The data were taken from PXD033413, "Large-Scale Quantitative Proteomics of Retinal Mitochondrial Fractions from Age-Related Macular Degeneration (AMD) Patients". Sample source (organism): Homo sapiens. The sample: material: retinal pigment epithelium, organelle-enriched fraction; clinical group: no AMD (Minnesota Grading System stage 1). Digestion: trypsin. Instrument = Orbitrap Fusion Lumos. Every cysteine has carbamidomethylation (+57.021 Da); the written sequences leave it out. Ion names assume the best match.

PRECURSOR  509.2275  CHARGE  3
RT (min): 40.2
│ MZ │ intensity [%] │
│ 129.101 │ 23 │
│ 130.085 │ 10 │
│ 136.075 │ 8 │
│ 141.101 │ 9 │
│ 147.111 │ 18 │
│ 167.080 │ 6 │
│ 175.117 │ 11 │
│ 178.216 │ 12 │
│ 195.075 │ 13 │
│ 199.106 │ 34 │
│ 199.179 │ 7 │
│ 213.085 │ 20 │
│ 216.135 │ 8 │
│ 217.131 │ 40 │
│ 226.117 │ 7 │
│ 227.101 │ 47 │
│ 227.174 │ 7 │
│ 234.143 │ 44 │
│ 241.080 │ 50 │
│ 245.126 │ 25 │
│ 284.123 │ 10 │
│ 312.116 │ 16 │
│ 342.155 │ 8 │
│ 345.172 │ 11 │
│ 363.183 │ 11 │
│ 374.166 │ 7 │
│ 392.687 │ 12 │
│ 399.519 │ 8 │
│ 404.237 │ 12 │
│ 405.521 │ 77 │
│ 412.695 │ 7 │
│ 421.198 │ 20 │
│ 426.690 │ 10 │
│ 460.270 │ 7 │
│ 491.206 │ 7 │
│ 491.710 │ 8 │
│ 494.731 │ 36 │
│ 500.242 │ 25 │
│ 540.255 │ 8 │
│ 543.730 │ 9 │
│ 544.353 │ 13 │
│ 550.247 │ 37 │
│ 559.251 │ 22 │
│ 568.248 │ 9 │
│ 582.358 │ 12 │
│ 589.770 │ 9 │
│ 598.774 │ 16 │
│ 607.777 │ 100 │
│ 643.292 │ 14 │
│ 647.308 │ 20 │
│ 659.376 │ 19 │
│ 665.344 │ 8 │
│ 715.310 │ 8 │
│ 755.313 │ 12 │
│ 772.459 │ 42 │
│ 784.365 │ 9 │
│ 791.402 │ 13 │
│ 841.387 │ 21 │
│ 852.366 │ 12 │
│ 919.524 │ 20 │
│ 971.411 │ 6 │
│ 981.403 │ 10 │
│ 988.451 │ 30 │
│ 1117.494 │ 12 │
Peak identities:
- 147.111: y1
- 234.143: y2
- 363.183: y3
- 500.242: y4
- 647.308: y5
- 784.365: y6
- 392.687: y6^2
- 841.387: y7
- 421.198: y7^2
- 988.451: y8
- 494.731: y8^2
- 1117.494: y9
- 559.251: y9^2
- 607.777: y10^2
- 405.521: y10^3
- 643.292: y11^2
- 241.080: b2
- 312.116: b3
- 129.101: y1-H2O
- 130.085: y1-NH3
- 216.135: y2-H2O
- 345.172: y3-H2O
- 550.247: y9-H2O^2
- 598.774: y10-H2O^2
- 213.085: a2
- 284.123: a3
- 199.106: internal-PE-CO
- 227.101: internal-PE
- 342.155: internal-FGH
- 374.166: internal-PEF
- 568.248: internal-PEFGH
- 715.310: internal-PEFGHF
Proposed sequence: [Gln->pyro-Glu]-QEAPEFGHFHESK
Probability: 0.99
Precursor error: -1.8 ppm
Intensity explained: 66%
Backbone bonds with an ion: 11 of 12
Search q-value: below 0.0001
Protein match: Zinc transporter ZIP12 (SLC39A12, Q504Y0)
Taxon: Homo sapiens
Measured neutral mass: 1524.661 Da